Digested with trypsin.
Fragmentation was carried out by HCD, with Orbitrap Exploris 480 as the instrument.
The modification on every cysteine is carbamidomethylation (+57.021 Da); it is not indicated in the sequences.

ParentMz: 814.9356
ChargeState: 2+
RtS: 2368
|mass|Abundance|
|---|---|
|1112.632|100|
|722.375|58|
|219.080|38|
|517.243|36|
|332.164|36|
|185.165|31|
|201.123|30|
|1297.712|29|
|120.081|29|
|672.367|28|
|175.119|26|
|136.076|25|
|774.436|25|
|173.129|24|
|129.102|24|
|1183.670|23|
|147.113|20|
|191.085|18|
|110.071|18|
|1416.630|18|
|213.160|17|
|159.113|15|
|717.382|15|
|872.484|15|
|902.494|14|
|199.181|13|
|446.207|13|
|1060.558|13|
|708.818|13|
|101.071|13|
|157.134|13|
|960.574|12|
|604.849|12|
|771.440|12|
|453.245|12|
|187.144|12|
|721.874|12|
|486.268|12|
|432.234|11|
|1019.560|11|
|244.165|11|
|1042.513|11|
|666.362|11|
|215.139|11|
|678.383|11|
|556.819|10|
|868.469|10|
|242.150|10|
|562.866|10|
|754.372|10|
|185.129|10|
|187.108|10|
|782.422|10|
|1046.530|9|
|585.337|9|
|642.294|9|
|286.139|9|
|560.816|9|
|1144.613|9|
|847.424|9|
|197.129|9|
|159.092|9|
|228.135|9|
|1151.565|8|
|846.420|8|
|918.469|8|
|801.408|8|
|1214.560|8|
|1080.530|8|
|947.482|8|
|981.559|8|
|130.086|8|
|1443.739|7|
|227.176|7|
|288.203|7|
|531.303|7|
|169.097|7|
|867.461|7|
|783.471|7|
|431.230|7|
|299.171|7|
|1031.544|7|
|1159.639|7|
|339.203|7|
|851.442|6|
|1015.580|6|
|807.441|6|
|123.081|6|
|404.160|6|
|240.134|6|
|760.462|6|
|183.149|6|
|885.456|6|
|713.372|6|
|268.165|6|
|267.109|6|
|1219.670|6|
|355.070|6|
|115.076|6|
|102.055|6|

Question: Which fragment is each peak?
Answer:
m/z 101.07: immonium Q
m/z 129.10: y1-H2O+
m/z 130.09: y1-NH3+
m/z 147.11: y1+
m/z 191.09: a2+
m/z 219.08: b2+
m/z 268.17: b3-CH4SO+
m/z 299.17: int. ALN
m/z 332.16: b3+
m/z 339.20: int. PIQ
m/z 446.21: b4+
m/z 453.25: b5-CH4SO+
m/z 517.24: b5+
m/z 556.82: y11++
m/z 774.44: y8+
m/z 902.49: y9+
m/z 1015.58: y10+
m/z 1112.63: y11+
m/z 1183.67: y12+
m/z 1297.71: y13+

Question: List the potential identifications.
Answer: M(+15.99)ALNAPIQGTAADIVK
Match probability: 0.99

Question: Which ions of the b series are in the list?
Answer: b2, b3, b4 and b5.